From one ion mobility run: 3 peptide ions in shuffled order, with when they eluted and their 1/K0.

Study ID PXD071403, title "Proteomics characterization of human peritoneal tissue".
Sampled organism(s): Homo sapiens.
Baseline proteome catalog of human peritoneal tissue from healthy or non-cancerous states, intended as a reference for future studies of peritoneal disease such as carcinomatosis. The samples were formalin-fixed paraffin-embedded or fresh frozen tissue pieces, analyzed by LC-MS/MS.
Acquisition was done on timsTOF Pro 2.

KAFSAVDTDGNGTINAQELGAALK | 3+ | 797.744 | 25.9 min | 0.945
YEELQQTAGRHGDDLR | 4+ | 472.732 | 9.6 min | 0.776
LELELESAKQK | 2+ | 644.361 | 22.6 min | 0.931